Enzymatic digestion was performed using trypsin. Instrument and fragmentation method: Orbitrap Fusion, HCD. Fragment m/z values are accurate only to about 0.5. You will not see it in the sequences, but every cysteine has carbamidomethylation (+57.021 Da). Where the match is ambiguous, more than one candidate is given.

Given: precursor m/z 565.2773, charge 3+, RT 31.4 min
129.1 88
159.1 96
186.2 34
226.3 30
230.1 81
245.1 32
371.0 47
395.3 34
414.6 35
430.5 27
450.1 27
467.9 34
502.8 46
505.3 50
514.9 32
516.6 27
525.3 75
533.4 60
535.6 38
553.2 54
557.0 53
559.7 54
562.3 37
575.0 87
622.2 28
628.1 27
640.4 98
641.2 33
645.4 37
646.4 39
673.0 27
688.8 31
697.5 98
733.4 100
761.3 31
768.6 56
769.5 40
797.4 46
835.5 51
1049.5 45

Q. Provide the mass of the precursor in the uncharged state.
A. 1692.810 Da. Working: subtract the proton mass 1.00728 from the m/z, then multiply by 3.

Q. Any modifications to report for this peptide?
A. No modifications to list.

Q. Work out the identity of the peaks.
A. 505.3 y5 | 835.5 y8 | 467.9 y9²⁺ | 1049.5 y10 | 525.3 y10²⁺ | 575.0 y11²⁺ | 640.4 y12²⁺ | 697.5 y13²⁺ | 768.6 y15²⁺ | 159.1 b2 | 230.1 b3 | 645.4 b7 | 430.5 b9²⁺ | 516.6 y10-H2O²⁺ | 622.2 b13-H2O²⁺ or b13-NH3²⁺

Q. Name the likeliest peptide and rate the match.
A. TGAANMVDVSDKAATSR (99%)

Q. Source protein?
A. Cyclic pyranopterin monophosphate synthase (moaC, A0A1P8QMQ8), residues 12 to 28.

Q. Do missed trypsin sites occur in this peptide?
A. 1 (after K12).

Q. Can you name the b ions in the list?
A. b2, b3, b7 and b9.